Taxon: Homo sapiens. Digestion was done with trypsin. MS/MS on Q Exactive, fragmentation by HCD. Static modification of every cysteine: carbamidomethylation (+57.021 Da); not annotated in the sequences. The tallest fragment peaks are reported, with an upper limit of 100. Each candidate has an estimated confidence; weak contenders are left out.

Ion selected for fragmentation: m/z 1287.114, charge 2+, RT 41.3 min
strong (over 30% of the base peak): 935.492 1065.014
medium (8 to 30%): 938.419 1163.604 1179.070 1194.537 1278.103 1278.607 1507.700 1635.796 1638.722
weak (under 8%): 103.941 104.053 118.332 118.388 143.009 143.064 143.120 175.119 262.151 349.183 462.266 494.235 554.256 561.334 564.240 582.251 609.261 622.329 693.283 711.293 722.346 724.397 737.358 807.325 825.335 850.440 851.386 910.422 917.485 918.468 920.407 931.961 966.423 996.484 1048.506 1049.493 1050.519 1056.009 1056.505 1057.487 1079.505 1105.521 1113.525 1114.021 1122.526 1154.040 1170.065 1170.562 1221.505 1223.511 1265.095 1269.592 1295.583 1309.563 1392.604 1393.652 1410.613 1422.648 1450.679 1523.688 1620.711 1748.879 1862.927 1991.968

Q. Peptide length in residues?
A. 23 residues long.

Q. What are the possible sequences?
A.
  TDLN(+0.98)HENLKGGDDLDPNYVLSSR [firm, 99%]

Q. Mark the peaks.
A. 175.119 (y1), 262.151 (y2), 349.183 (y3), 462.266 (y4), 494.235 (HENL internal), 554.256 (a5), 561.334 (y5), 564.240 (b5-H2O), 582.251 (b5), 693.283 (b6-H2O), 711.293 (b6), 724.397 (y6), 807.325 (b7-H2O), 825.335 (b7), 910.422 (a8), 917.485 (y8-H2O), 918.468 (y8-NH3), 920.407 (b8-H2O), 931.961 (y17++), 935.492 (y8), 938.419 (b8), 996.484 (y18++), 1048.506 (b9-H2O), 1049.493 (b9-NH3), 1050.519 (y9), 1056.009 (y19-H2O++), 1056.505 (y19-NH3++), 1065.014 (y19++), 1105.521 (b10-H2O), 1113.525 (y20-H2O++), 1114.021 (y20-NH3++), 1122.526 (y20++), 1163.604 (y10), 1170.065 (y21-H2O++), 1170.562 (y21-NH3++), 1179.070 (y21++), 1278.103 (precursor-H2O++), 1278.607 (precursor-H2O++ 13C), 1295.583 (b12), 1392.604 (b13-H2O), 1393.652 (y12), 1410.613 (b13), 1450.679 (y13), 1507.700 (y14), 1523.688 (b14), 1620.711 (b15-H2O), 1635.796 (y15), 1638.722 (b15), 1748.879 (y16), 1862.927 (y17), 1991.968 (y18)

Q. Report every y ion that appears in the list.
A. y1, y2, y3, y4, y5, y6, y8, y9, y10, y12, y13, y14, y15, y16, y17, y18, y19, y20 and y21.